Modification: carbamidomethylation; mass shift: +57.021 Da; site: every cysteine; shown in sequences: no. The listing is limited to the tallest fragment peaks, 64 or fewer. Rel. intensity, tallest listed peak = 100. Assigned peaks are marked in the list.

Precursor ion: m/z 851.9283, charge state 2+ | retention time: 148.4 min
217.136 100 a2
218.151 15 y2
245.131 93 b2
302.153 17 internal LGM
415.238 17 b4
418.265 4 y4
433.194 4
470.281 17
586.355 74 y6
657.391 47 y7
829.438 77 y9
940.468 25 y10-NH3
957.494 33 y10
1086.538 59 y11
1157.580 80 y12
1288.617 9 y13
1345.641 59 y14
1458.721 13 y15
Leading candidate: MLLGMAEQGDAPASLAK
Est. probability: 0.99
Molecular formula: C72H123N19O24S2
Calculated monoisotopic mass: 1701.8430 Da
Explained intensity: 97%
Cleavages seen: 11 of 16
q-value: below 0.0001
Protein: Aromatic amino acid transport protein (aroP-II, Q88EG8)
Residues: 319-335
Taxon: Pseudomonas putida
Order not shown by the fragments: M1-L2, G9-D10, P12-A13, S14-L15, A16-K17

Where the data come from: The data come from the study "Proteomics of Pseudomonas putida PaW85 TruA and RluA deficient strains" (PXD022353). Source species: Pseudomonas putida KT2440. Conditions of this sample: strain: PaW85 (KT2440 isogenic); material: whole cells; genotype: wild type; medium: M9 glucose + casamino acids; time: mid-log phase. Protease: trypsin. Source instrument: LTQ Orbitrap XL.